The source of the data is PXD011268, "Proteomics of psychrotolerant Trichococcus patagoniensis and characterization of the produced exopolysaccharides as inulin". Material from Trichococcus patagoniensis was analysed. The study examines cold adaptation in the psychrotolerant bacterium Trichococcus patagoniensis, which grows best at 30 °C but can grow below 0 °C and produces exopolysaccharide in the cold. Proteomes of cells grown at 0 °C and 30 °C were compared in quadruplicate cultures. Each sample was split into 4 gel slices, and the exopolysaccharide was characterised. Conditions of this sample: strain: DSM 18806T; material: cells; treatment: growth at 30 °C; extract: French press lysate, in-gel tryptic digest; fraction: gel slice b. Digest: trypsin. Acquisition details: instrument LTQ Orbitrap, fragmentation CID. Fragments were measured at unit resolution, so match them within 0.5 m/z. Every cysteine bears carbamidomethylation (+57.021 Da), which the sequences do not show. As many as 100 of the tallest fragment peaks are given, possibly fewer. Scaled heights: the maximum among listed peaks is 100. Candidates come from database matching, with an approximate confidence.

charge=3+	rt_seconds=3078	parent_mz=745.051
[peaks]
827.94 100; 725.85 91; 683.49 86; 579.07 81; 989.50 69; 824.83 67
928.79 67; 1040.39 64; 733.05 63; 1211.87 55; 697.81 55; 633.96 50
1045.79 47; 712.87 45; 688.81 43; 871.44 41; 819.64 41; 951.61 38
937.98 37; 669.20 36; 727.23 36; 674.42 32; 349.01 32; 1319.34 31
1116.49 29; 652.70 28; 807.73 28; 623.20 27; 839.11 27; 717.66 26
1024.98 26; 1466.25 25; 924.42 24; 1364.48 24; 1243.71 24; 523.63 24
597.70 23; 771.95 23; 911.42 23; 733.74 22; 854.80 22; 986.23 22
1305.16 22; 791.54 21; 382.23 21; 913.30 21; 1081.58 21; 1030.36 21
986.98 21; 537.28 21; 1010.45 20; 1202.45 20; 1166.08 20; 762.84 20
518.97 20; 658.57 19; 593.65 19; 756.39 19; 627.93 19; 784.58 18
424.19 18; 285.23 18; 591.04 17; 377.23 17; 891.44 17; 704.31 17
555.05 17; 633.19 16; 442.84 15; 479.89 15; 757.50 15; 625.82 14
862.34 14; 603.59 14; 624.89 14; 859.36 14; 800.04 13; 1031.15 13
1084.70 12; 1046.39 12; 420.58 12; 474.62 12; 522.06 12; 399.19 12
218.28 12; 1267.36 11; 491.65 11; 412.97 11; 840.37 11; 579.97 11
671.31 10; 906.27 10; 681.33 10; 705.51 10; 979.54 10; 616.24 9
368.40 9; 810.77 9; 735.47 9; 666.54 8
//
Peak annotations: 377.23 -> y3, 579.07 -> y5, 1081.58 -> y9, 597.70 -> y10++, 725.85 -> y13++, 824.83 -> y15++, 784.58 -> b7, 697.81 -> b13++, 827.94 -> b15++, 871.44 -> b16++, 928.79 -> b17++, 1030.36 -> b19++, 579.97 -> y5 isotope
Assignment: DKEIVAQAPSILEFLSDDSR, probability 99%
Bonds covered: 9 of 19
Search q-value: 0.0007